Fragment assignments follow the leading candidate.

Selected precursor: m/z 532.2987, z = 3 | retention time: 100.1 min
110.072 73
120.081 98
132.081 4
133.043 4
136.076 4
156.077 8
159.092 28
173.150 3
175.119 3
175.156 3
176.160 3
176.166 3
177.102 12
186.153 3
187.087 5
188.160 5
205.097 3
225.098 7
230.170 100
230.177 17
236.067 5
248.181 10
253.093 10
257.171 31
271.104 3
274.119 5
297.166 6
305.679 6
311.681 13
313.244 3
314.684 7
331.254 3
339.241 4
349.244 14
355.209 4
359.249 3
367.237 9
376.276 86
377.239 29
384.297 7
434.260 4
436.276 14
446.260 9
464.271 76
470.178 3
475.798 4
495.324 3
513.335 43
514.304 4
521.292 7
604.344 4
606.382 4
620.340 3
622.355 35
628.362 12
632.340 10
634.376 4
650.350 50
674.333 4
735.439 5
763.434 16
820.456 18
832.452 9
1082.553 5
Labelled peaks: 376.276 [y1 +K[TMT6plex]], 513.335 [y2 +H], 257.171 [y2^2], 628.362 [y3 +D], 314.684 [y3^2], 832.452 [y5 +GF], 377.239 [b1 +[TMT6plex]-F], 464.271 [b2 +S], 650.350 [b3 +W], 763.434 [b4 +L], 820.456 [b5 +G], 1082.553 [b7 +FD], 359.249 [y1-NH3], 495.324 [y2-H2O], 305.679 [y3-H2O^2], 446.260 [b2-H2O], 632.340 [b3-H2O], 349.244 [a1], 436.276 [a2], 622.355 [a3], 735.439 [a4], 177.102 [internal-GF-CO], 205.097 [internal-GF], 225.098 [internal-DH-CO], 253.093 [internal-DH], 274.119 [internal-SW], 110.072 [imm H], 120.081 [imm F], 159.092 [imm W], 230.170 [intact tag]
Putative IDs: {"[TMT6plex]-FSWLGFDHK[TMT6plex]": "99%"}
Modifications: a TMT 6/10/11-plex tag on the N-terminus and a TMT 6/10/11-plex tag on K9
Elemental formula: C72[13C]8H113N15[15N]2O17
Precursor mass error: +2.1 ppm
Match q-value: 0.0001
Organism: Homo sapiens
Neutral mass: 1593.874 Da

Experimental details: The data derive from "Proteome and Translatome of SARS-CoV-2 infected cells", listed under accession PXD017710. The sample originates from Homo sapiens. Proteins were digested with trypsin. The fragmentation method was HCD, and the measurements were made on Q Exactive HF.